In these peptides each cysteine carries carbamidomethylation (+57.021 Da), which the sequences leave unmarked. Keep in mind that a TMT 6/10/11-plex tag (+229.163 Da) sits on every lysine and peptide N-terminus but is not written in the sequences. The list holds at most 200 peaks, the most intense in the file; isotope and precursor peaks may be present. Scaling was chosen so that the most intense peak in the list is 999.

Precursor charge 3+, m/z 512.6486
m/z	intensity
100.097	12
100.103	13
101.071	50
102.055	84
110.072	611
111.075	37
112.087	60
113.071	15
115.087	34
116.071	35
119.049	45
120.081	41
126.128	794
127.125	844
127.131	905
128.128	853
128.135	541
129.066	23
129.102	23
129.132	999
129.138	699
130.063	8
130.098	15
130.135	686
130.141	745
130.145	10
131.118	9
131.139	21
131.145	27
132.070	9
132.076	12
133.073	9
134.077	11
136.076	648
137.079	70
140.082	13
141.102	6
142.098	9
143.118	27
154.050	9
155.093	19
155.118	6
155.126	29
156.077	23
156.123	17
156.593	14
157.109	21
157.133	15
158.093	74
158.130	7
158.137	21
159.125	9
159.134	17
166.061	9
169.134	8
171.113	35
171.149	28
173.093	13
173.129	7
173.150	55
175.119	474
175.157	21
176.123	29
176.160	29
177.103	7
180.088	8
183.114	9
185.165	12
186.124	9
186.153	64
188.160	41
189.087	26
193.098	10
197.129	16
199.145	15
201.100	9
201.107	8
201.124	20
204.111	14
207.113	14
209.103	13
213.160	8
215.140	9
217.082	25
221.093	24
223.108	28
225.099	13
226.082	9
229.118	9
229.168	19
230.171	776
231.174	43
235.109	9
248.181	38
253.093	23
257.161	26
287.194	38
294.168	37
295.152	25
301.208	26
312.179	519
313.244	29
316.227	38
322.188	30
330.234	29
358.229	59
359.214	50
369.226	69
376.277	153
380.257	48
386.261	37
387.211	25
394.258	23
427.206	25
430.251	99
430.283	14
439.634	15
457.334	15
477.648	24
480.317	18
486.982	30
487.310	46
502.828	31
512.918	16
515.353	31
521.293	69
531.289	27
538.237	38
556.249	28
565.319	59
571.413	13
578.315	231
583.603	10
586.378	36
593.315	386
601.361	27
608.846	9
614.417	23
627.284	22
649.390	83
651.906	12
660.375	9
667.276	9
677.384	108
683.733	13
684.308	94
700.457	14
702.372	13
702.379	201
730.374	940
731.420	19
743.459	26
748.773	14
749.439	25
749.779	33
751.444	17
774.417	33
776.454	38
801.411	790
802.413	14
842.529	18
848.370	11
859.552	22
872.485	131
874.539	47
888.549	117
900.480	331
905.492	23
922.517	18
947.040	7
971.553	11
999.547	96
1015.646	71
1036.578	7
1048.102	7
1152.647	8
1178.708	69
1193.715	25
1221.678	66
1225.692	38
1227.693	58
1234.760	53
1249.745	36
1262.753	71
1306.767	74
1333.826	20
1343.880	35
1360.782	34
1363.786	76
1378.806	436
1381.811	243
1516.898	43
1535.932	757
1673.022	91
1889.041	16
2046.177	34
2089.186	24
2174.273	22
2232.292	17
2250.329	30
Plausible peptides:
- GAYGVVEKVR, probability 99%
Chemical formula: C64[13C]8H120N16[15N]2O18
Theoretical neutral mass: 1534.9237 Da
Error: +0.2 ppm
Backbone bonds with an ion: 9 of 9
Species: Homo sapiens
Residues whose order the peaks leave open: none
Fragment matches: y1 at 175.119, y3++ at 316.227, y5 at 859.552, y5++ at 430.283, y7 at 1015.646, y8 at 1178.708, y9 at 1249.745, b1 at 287.194, b2 at 358.229, b3 at 521.293, b4 at 578.315, b5 at 677.384, b6 at 776.454, b7 at 905.492, b8 at 1262.753, y1-H2O at 157.109, y1-NH3 at 158.093, y2-NH3 at 257.161, y3-NH3 at 614.417, y4-NH3 at 743.459, y5-NH3 at 842.529, a2 at 330.234, a5 at 649.390, a8 at 1234.760, precursor at 1535.932, Imm-E at 102.055, Imm-R-NH3 at 112.087, Imm-Y at 136.076, cleaved tag at 230.171, reporter ion at 126.128, reporter ion at 127.125, reporter ion at 127.131, reporter ion at 128.128, reporter ion at 128.135, reporter ion at 129.132, reporter ion at 129.138, reporter ion at 130.135, reporter ion at 130.141, reporter ion at 130.145, reporter ion at 131.139, reporter ion at 131.145, Imm-Y isotope at 137.079, y1 isotope at 176.123, cleaved tag isotope at 231.174

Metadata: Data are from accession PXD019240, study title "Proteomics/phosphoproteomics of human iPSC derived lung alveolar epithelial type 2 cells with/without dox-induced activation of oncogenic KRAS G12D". The sample derives from Homo sapiens. Experimental condition: strain: iPSC line with NKX2-1 GFP and SFTPC tdTomato reporters; material: iPSC-derived alveolar epithelial type 2 cells; genotype: doxycycline-inducible KRAS G12D in AAVS1; extract: whole proteome; tmt mix: doxycycline vs vehicle. Digestion protease: trypsin. Instrument = Q Exactive HF-X. Fragment m/z values are singly charged equivalents where a charge could be assigned, and as recorded otherwise.